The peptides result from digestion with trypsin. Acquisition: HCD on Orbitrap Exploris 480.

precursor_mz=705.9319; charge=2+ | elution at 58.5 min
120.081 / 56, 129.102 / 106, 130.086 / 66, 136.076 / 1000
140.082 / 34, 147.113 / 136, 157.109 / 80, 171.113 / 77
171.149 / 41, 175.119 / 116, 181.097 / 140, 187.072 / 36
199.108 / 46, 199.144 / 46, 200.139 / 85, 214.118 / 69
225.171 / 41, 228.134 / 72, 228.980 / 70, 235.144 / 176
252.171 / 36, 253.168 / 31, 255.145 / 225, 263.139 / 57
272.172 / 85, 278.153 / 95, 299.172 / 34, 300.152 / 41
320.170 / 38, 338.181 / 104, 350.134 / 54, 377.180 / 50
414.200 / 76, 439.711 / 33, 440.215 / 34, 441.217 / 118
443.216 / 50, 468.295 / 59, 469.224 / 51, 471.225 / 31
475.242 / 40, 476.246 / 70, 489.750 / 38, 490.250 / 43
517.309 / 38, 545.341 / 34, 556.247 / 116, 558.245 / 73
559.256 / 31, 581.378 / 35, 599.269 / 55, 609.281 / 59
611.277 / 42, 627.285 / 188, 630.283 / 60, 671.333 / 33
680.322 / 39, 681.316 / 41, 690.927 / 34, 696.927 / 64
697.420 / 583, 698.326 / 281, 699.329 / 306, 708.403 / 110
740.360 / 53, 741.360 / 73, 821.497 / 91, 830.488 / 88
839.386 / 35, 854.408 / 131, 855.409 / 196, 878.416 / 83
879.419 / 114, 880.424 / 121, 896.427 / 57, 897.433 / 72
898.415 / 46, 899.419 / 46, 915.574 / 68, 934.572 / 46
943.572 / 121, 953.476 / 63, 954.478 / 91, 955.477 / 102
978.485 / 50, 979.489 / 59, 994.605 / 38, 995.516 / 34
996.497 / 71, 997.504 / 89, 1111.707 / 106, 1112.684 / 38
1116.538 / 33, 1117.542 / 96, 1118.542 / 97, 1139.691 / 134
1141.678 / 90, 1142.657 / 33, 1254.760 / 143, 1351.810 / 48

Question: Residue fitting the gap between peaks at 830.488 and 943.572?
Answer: The gap amounts to 113.084; the matching residue is leucine or isoleucine (L/I) at residue mass 113.084.

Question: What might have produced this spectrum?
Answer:
* RLFSLVNIPVPR (prob. 99%)

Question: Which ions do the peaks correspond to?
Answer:
* 697.420 = p-NH3++
* 255.145 = y2-NH3
* 1254.760 = y11
* 1139.691 = b10
* 943.572 = b8
* 175.119 = y1
* 1141.678 = y10
* 830.488 = b7
* 272.172 = y2
* 157.109 = y1-H2O
* 915.574 = a8
* 696.927 = p-H2O++
* 468.295 = y4
* 120.081 = immonium F
* 994.605 = y9
* 581.378 = y5
* 253.168 = b2-NH3

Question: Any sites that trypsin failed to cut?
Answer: The missed-cleavage count is 1, with no cut after R1.

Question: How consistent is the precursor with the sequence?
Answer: Taking 705.9326 as the calculated m/z, the error equals -1.0 ppm.